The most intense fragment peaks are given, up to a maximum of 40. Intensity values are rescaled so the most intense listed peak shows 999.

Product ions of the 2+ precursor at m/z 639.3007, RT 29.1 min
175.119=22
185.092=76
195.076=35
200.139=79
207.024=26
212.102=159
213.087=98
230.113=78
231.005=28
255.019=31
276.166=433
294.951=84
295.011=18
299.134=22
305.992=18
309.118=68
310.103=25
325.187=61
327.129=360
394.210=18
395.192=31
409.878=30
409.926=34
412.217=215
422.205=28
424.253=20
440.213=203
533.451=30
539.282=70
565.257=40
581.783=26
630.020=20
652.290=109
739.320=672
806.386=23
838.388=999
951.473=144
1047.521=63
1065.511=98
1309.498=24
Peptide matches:
- N[Deamidated]PNIVSSSSDTR (0.95)
Mods: deamidation on N1; Molecular formula: C50H84N16O23; Bond coverage: 9 of 11; Source protein: Follicle-stimulating hormone receptor (FSHR, P23945); Position in protein: 558-569; Taxon: Homo sapiens; Order taken from the database: S8-D10
Interpreted peaks: {"y1 +R": 175.119, "y2 +T": 276.166, "y5 +SSD": 565.257, "y6 +S": 652.290, "y7 +S": 739.320, "y8 +V": 838.388, "y9 +I": 951.473, "y10 +N": 1065.511, "y11^2+ +P": 581.783, "b2 +N[Deamidated]P": 213.087, "b3 +N": 327.129, "b4 +I": 440.213, "b5 +V": 539.282, "b2-H2O": 195.076, "b3-H2O": 309.118, "b3-NH3": 310.103, "b4-H2O": 422.205, "a2": 185.092, "a3": 299.134, "a4": 412.217, "internal PN": 212.102, "internal PNI": 325.187, "internal PNIV": 424.253}

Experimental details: Biological source: Homo sapiens. The digesting enzyme was trypsin. The data were collected using HCD fragmentation.